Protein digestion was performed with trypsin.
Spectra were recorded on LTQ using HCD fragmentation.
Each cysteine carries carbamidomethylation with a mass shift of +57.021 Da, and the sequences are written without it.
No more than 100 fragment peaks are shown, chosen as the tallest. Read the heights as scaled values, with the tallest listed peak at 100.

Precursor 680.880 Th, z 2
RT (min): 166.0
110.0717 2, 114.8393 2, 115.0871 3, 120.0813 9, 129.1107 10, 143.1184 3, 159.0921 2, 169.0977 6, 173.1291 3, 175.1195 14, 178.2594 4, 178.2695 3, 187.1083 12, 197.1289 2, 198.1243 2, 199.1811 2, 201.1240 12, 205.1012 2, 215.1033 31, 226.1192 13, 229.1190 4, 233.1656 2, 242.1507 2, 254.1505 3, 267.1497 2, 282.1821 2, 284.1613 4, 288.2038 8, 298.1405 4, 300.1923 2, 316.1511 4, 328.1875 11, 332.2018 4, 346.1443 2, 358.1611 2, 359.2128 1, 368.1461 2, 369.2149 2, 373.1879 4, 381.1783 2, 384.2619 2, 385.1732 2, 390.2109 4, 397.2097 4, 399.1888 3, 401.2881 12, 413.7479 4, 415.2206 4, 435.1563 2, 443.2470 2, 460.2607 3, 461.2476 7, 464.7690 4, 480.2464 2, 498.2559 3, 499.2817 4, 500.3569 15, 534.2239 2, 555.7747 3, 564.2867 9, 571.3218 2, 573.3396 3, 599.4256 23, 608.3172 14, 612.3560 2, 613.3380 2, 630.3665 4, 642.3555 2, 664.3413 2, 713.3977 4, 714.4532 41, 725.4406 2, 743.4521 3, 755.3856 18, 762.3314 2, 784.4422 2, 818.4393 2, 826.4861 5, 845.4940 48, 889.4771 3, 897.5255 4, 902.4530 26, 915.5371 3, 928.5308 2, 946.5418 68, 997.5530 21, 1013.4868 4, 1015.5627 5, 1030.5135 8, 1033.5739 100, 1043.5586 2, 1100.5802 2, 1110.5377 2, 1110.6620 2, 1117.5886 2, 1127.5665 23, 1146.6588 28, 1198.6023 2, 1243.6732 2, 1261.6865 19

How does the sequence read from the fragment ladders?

The precursor's neutral mass is 1359.745 Da, given m/z 680.880 and charge 2+.

y ions: C-terminus first, starting mass water plus a proton (19.018):
y1 175.1195: +156.1017 = R
y2 288.2038: +113.0843 = L/I
y3 401.2881: +113.0843 = L/I
y4 500.3569: +99.0688 = V
y5 599.4256: +99.0687 = V
y6 714.4532: +115.0276 = D
y7 845.4940: +131.0408 = M
y8 946.5418: +101.0478 = T
y9 1033.5739: +87.0321 = S
y10 1146.6588: +113.0849 = L/I
y11 1261.6865: +115.0277 = D
Gap between the last y ion and the whole peptide (MH+): 99.07 = V

b series | from N-terminus | start H+ (1.007):
b2 215.1033: +214.0960 = a gap that could be D + V
b3 328.1875: +113.0842 = L/I
b4 415.2206: +87.0331 = S
b? 762.3314: +347.1108 = a gap, left open

Match = VDLSTMDVVLLR, mass (calc.) = 1359.743 Da. The ladders do not distinguish L from I.

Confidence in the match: confident
Fragment assignments: [(173.1291, "internal-LS-CO"), (175.1195, "y1"), (187.1083, "a2"), (201.1240, "internal-LS"), (215.1033, "b2"), (229.1190, "internal-DL"), (288.2038, "y2"), (298.1405, "internal-DLS-H2O"), (300.1923, "a3"), (316.1511, "internal-DLS"), (328.1875, "b3"), (346.1443, "internal-MDV"), (384.2619, "y3-NH3"), (397.2097, "b4-H2O"), (401.2881, "y3"), (415.2206, "b4"), (435.1563, "internal-STMD"), (464.7690, "y8-H2O²⁺"), (498.2559, "b5-H2O"), (500.3569, "y4"), (599.4256, "y5"), (714.4532, "y6"), (762.3314, "b7"), (845.4940, "y7"), (928.5308, "y8-H2O"), (946.5418, "y8"), (1015.5627, "y9-H2O"), (1033.5739, "y9"), (1146.6588, "y10"), (1243.6732, "y11-H2O"), (1261.6865, "y11")]